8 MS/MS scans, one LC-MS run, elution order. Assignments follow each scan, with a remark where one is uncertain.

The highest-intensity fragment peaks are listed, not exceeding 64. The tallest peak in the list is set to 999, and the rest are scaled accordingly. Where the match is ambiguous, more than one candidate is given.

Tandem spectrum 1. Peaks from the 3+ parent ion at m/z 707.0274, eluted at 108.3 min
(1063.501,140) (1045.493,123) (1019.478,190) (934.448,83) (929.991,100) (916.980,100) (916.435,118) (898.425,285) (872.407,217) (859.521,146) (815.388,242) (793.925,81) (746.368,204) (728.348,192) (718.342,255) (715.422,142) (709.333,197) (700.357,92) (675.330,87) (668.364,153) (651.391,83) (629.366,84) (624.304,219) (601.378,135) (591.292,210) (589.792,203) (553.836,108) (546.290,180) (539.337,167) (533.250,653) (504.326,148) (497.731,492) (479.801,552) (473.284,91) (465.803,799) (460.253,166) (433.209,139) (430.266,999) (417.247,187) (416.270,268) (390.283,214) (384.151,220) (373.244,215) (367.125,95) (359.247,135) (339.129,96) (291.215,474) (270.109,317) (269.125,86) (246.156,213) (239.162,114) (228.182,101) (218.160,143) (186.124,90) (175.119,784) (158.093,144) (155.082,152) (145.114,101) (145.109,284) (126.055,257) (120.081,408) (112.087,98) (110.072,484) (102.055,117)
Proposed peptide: (+144.10)-TLNK(+144.10)NVFTS(+79.97)AEELER
Confidence in the match: strong, 95%
Modified residues: an iTRAQ 4-plex tag on the N-terminus, an iTRAQ 4-plex tag on K4 and phosphorylation on S9; Chemical formula: C83[13C]6H148N23[15N]2O32P; Error: +0.1 ppm; Source protein: Protein eva-1 homolog A (Eva1a, Q91WM6); Protein positions: 110-124; Protein's organism: Mus musculus
Matched peaks: 430.27 b5++ | 175.12 y1 | 479.80 b6++ | 120.08 imm F | 145.11 intact tag | 815.39 y7-H3PO4 | 872.41 y13-NH3++ | 373.24 b4++ | 246.16 b1 | 746.37 y6 | 417.25 y3 | 546.29 y4 | 859.52 b5 | 158.09 y1-NH3 | 218.16 a1 | 1063.50 y9-H3PO4 | 916.44 y8-H3PO4 | 102.06 imm E | 112.09 imm R-NH3 | 473.28 b3 | 675.33 y5

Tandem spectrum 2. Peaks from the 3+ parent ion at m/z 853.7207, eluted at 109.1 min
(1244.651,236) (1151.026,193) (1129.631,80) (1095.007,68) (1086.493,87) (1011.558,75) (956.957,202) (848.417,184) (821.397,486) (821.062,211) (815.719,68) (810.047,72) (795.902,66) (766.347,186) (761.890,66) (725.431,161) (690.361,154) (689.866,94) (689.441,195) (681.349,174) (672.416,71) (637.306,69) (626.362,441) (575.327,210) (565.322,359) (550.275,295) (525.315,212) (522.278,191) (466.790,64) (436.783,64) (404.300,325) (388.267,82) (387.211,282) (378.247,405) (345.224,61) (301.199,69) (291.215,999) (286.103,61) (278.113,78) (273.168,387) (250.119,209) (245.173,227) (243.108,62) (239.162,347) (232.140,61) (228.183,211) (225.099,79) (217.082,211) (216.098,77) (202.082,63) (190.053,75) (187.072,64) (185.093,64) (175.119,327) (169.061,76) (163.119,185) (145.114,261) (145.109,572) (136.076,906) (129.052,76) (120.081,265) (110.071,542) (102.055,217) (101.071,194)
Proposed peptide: (+144.10)-QNYSESSNYDS(+79.97)ELEREIK(+144.10)
Confidence in the match: strong, 95%
Modified residues: an iTRAQ 4-plex tag on the N-terminus, phosphorylation on S11 and an iTRAQ 4-plex tag on K18; Chemical formula: C99[13C]6H164N27[15N]2O43P; Error: -0.6 ppm; Source protein: Transcriptional regulator ATRX (Atrx, Q61687); Protein positions: 791-808; Protein's organism: Mus musculus
Matched peaks: 291.22 y1 | 136.08 imm Y | 145.11 intact tag | 821.40 parent-H3PO4+++ iso1 | 273.17 b1 | 565.32 y8-H3PO4++ | 404.30 y2 | 550.28 b3 | 387.21 b2 | 1244.65 y9-H3PO4 | 245.17 a1 | 102.06 imm E | 217.08 int SE | 821.06 parent-H3PO4+++ | 250.12 int NY-CO | 689.44 y4 | 101.07 imm Q | 522.28 a3 | 766.35 b5 | 848.42 y13-H3PO4++ | 1129.63 y8-H3PO4 | 278.11 int NY | 672.42 y4-NH3 | 637.31 b4 | 1095.01 y17-H3PO4++ | 202.08 int SN | 345.22 y4++

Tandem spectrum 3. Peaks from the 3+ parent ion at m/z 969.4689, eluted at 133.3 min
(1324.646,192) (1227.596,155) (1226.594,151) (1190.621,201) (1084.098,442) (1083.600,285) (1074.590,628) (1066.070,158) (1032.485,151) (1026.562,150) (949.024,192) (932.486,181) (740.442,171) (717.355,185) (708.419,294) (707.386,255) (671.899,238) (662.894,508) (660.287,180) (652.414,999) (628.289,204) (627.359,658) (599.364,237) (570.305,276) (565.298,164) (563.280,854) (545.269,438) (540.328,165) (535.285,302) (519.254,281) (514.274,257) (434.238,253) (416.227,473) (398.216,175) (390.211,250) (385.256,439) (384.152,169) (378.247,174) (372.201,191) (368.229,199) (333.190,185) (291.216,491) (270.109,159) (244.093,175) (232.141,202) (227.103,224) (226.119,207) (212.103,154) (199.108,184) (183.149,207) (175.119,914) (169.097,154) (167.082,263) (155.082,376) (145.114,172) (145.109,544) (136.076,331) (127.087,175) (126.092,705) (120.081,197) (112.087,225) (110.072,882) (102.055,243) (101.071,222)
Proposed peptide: (+144.10)-STTEPGPPGYSVS(+79.97)PPVPGRS(+79.97)PGLPIR
Confidence in the match: weak, 55%
Could also be: (+144.10)-STTEPGPPGYS(+79.97)VSPPVPGRS(+79.97)PGLPIR - very weak, 20%; (+144.10)-STTEPGPPGY(+79.97)SVSPPVPGRS(+79.97)PGLPIR - very weak, 15%
Positional isomers that this scan does not fully resolve.
Source protein: Hepatic and glial cell adhesion molecule (Hepacam, Q640R3); Protein positions: 333-358; Protein's organism: Mus musculus
Matched peaks for the leading candidate: 652.41 y6 | 175.12 y1 | 563.28 b4 | 145.11 intact tag | 662.89 y13-H3PO4++ | 416.23 b3-H2O | 385.26 y3 | 545.27 b4-H2O | 136.08 imm Y | 535.29 a4 | 434.24 b3 | 102.06 imm E | 112.09 imm R-NH3 | 232.14 b1 | 368.23 y3-NH3 | 717.36 b6 | 333.19 b2 | 565.30 y10++

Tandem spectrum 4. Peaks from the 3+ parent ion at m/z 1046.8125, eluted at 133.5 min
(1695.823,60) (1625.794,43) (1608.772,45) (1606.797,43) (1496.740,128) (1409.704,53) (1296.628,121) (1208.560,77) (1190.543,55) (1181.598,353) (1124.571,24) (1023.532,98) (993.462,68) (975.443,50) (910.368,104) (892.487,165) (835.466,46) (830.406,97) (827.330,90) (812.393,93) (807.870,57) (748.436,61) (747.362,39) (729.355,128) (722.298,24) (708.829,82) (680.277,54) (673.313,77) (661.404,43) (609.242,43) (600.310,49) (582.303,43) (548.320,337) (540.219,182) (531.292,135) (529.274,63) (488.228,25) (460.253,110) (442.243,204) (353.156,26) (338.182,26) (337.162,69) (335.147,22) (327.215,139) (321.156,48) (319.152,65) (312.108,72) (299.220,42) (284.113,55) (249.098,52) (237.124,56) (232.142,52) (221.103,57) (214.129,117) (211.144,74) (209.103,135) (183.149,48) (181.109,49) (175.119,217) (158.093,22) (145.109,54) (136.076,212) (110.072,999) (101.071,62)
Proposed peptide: (+144.10)-S(+79.97)LDSAETYSQHAQSLDGTMGSSIPLYR
Confidence in the match: very strong, 99%
Modified residues: an iTRAQ 4-plex tag on the N-terminus and phosphorylation on S1; Chemical formula: C127[13C]3H205N35[15N]O50PS; Error: +0.7 ppm; Source protein: Sorbin and SH3 domain-containing protein 2 (Sorbs2, Q3UTJ2); Protein positions: 130-156; Protein's organism: Mus musculus
Matched peaks: 110.07 imm H | 1181.60 y11 | 548.32 y4 | 175.12 y1 | 136.08 imm Y | 442.24 b3-H3PO4 | 540.22 b3 | 892.49 y8 | 327.22 b2-H3PO4 | 209.10 int HA | 531.29 y4-NH3 | 729.36 b6-H3PO4 | 1496.74 y14 | 1296.63 y12 | 910.37 b7-H2O | 1023.53 y9 | 830.41 b7-H3PO4 | 827.33 b6 | 708.83 b12-H3PO4++ | 673.31 b11-H3PO4++ | 1208.56 b10-H3PO4 | 211.14 int IP | 312.11 b1 | 337.16 int QHA | 993.46 b8-H3PO4 | 529.27 b4-H3PO4 | 101.07 imm Q | 748.44 y6 | 1695.82 y16 | 284.11 a1 | 145.11 intact tag | 680.28 b5-H2O | 1409.70 y13 | 181.11 int HA-CO | 600.31 b5-H3PO4 | 321.16 y2-NH3 | 183.15 int IP-CO | 835.47 y7 | 1606.80 y15-H2O | 609.24 b4-H2O | 582.30 y11-H2O++ | 661.40 y5 | 338.18 y2 | 353.16 int SQH | 1124.57 y10 | 722.30 b11++ | 335.15 int SQH-H2O | 158.09 y1-NH3

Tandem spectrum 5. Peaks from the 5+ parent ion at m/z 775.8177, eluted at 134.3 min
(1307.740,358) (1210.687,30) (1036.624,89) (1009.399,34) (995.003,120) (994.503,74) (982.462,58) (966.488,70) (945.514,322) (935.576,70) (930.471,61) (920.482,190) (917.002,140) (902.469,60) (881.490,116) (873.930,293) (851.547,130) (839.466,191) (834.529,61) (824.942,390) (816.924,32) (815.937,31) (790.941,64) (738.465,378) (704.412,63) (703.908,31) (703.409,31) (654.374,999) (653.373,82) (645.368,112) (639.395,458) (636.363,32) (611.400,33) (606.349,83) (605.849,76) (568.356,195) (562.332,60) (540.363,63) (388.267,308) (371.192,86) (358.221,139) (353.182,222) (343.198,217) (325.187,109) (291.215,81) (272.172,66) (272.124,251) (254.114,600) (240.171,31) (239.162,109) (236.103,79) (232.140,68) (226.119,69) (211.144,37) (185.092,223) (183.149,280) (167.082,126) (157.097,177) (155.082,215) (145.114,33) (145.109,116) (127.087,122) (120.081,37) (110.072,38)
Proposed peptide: (+144.10)-VGGPLAVLGPSRSS(+79.97)EDLAGPLPSSVPSSTTSSK(+144.10)PK(+144.10)
Confidence in the match: very weak, 35%
Could also be: (+144.10)-VGGPLAVLGPSRS(+79.97)SEDLAGPLPSSVPSSTTSSK(+144.10)PK(+144.10) - very weak, 30%; (+144.10)-VGGPLAVLGPS(+79.97)RSSEDLAGPLPSSVPSSTTSSK(+144.10)PK(+144.10) - very weak, 30%
Positional isomers that this scan does not fully resolve.
Source protein: SH2B adapter protein 1 (Sh2b1, Q91ZM2); Protein positions: 114-148; Protein's organism: Mus musculus
Matched peaks for the leading candidate: 654.37 y10++ | 254.11 int PSS-H2O | 639.40 b6 | 824.94 b16-H3PO4++ | 738.47 b7 | 1307.74 y10 | 945.51 b19-H3PO4++ | 388.27 y2 | 873.93 b16++ | 183.15 int PL-CO | 272.12 int PSS | 185.09 int PS | 155.08 int GP | 568.36 b5 | 839.47 y14++ | 157.10 int PS-CO | 917.00 b18-H3PO4++ | 358.22 b3 | 851.55 b8 | 167.08 int PS-H2O | 127.09 int GP-CO | 995.00 b19++ iso1 | 881.49 b17-H3PO4++ | 145.11 intact tag | 645.37 y10-H2O++ | 325.19 int GGPL | 1036.62 y7 | 371.19 int PSSV | 606.35 y9++ iso1 | 291.22 y1 | 605.85 y9++ | 994.50 b19++ | 935.58 y6 | 226.12 int AGP | 790.94 y13++ | 540.36 a5 | 930.47 b17++ | 834.53 y5 | 562.33 y8++ | 211.14 int PL | 611.40 a6 | 703.91 y11++ | 1210.69 y9

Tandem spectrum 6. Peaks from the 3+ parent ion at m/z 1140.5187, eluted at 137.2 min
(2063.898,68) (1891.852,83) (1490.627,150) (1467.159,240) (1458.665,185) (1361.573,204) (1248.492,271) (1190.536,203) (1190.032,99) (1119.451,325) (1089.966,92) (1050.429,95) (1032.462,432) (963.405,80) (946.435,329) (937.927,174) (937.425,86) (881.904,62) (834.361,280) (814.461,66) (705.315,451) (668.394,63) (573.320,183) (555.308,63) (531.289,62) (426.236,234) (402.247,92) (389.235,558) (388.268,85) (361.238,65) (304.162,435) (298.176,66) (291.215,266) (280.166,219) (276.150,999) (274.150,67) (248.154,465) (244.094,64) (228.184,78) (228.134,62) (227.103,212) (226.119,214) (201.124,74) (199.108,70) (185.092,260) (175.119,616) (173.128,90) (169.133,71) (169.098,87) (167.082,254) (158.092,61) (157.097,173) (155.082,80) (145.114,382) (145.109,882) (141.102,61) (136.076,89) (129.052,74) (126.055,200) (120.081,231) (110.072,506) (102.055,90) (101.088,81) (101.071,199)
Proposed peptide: (+144.10)-MLPSLQESLDGDEK(+144.10)ELES(+79.97)SEEGGSAEER
Confidence in the match: moderate, 80%
Could also be: (+144.10)-MLPSLQESLDGDEK(+144.10)ELESS(+79.97)EEGGSAEER - very weak, 15%
Positional isomers that this scan does not fully resolve.
Matched peaks for the leading candidate: 276.15 b1 | 145.11 intact tag | 175.12 y1 | 389.24 b2 | 248.15 a1 | 705.32 y7 | 304.16 y2 | 1032.46 y18-H3PO4++ | 946.44 y16-H3PO4++ | 1119.45 y11-H3PO4 | 834.36 y8 | 1248.49 y12-H3PO4 | 185.09 int PS | 167.08 int PS-H2O | 1467.16 y26-H3PO4++ | 426.24 int PSLQ | 280.17 int LPS-H2O | 1361.57 y13-H3PO4 | 1190.54 y21-H3PO4++ iso1 | 101.07 imm Q | 1458.67 b24++ | 573.32 b4 | 157.10 int PS-CO | 1490.63 y14-H3PO4 | 1190.03 y21-H3PO4++ | 1050.43 y10 | 402.25 int EK(+144.10) | 1089.97 y19-H3PO4++ | 173.13 int SL-CO | 102.06 imm E | 1891.85 y16-H3PO4 | 963.41 y9 | 201.12 int SL | 2063.90 y18-H3PO4 | 298.18 int LPS | 814.46 b6 | 361.24 a2 | 244.09 int EGG | 555.31 b4-H2O | 668.39 b5-H2O | 531.29 int EK(+144.10)E | 158.09 y1-NH3

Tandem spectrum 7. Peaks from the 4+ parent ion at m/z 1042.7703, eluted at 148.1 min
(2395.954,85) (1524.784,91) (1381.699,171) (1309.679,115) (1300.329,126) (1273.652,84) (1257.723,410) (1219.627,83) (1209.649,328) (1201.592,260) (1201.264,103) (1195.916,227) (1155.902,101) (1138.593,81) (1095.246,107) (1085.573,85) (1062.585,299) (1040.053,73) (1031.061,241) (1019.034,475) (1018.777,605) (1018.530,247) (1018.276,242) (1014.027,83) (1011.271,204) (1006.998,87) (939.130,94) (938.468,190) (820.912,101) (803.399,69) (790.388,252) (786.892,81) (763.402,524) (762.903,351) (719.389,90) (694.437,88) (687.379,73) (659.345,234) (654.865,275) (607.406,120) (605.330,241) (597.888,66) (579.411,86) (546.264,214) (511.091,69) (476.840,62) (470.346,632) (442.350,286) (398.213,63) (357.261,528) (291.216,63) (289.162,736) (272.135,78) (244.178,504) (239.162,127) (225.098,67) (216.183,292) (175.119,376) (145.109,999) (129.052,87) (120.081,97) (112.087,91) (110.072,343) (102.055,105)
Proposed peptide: (+144.10)-VLLHSPGRPSS(+79.97)PRFSSLDLEEDSEVFK(+144.10)MLQENR
Confidence in the match: weak, 55%
Could also be: (+144.10)-VLLHS(+79.97)PGRPSSPRFSSLDLEEDSEVFK(+144.10)MLQENR - very weak, 15%; (+144.10)-VLLHSPGRPS(+79.97)SPRFSSLDLEEDSEVFK(+144.10)MLQENR - very weak, 10%; (+144.10)-VLLHSPGRPSSPRFS(+79.97)SLDLEEDSEVFK(+144.10)MLQENR - very weak, 10%
Positional isomers that this scan does not fully resolve.
Source protein: PDZ and LIM domain protein 2 (Pdlim2, Q8R1G6); Protein positions: 195-227; Protein's organism: Mus musculus
Matched peaks for the leading candidate: 145.11 intact tag | 289.16 y2 | 470.35 b3 | 1018.78 parent-H3PO4++++ iso2 | 357.26 b2 | 763.40 y11++ iso1 | 244.18 b1 | 1019.03 parent-H3PO4++++ iso3 | 1257.72 b11-H3PO4 | 175.12 y1 | 762.90 y11++ | 110.07 imm H | 1209.65 y8 | 1062.59 y7 | 216.18 a1 | 442.35 a3 | 654.87 y9++ | 790.39 y6 | 1018.53 parent-H3PO4++++ iso1 | 1018.28 parent-H3PO4++++ | 605.33 y8++ | 659.35 y5 | 546.26 y4 | 938.47 y22+++ | 1381.70 b24-H3PO4++ | 607.41 b4 | 102.06 imm E | 120.08 imm F | 112.09 imm R-NH3 | 1524.78 y11 | 719.39 y10++ | 694.44 b5 | 579.41 a4 | 1273.65 b22-H3PO4++ | 272.14 y2-NH3 | 225.10 int HS | 398.21 int SPGR

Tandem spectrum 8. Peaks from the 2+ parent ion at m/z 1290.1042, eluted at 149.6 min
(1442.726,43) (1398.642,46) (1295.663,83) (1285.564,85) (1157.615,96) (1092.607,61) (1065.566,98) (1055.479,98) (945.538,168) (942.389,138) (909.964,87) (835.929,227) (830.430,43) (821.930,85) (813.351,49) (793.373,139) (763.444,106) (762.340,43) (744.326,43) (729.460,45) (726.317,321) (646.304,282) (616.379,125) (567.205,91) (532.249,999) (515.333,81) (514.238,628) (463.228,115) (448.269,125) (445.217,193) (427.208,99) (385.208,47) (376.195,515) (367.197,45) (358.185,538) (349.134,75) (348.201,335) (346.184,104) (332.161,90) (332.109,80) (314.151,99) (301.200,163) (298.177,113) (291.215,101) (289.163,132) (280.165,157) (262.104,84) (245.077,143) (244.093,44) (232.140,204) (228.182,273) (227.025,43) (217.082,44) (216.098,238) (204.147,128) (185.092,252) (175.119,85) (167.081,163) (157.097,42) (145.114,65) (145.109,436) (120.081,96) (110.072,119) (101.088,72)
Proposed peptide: (+144.10)-SGSSSPDS(+79.97)EITELK(+144.10)FPSISQD
Confidence in the match: moderate, 65%
Could also be: (+144.10)-SGSSS(+79.97)PDSEITELK(+144.10)FPSISQD - very weak, 25%; (+144.10)-SGSSSPDSEIT(+79.97)ELK(+144.10)FPSISQD - very weak, 10%
Positional isomers that this scan does not fully resolve.
Source protein: CTP synthase 1 (Ctps1, P70698); Protein positions: 571-591; Protein's organism: Mus musculus
Matched peaks for the leading candidate: 532.25 b5-H2O | 358.19 b3-H2O | 376.20 b3 | 145.11 intact tag | 348.20 a3 | 646.30 y6 | 185.09 int SP | 216.10 int SQ | 232.14 b1 | 445.22 b4-H2O | 167.08 int SP-H2O | 280.17 int PSI-H2O | 245.08 y2-NH3 | 793.37 y7 | 289.16 b2 | 204.15 a1 | 616.38 int TELK(+144.10) | 463.23 b4 | 298.18 int PSI | 314.15 int FPS-H2O | 1065.57 y8 | 120.08 imm F | 332.16 int FPS | 262.10 y2 | 515.33 int ELK(+144.10) | 332.11 y3-NH3 | 349.13 y3 | 385.21 int PSIS | 244.09 y2-H2O | 762.34 b7 | 744.33 b7-H2O | 157.10 int SP-CO

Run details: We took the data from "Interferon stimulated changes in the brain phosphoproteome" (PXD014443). Source organism: Mus musculus. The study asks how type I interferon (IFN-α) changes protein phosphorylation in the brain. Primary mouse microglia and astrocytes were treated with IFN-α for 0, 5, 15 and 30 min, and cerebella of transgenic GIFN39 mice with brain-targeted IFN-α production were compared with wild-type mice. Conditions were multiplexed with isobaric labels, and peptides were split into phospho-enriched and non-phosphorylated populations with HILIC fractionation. The sample: material: primary astrocytes; extract: singly phosphorylated peptides; fraction: 2. Digested with trypsin. Tandem mass spectra were obtained on Q Exactive.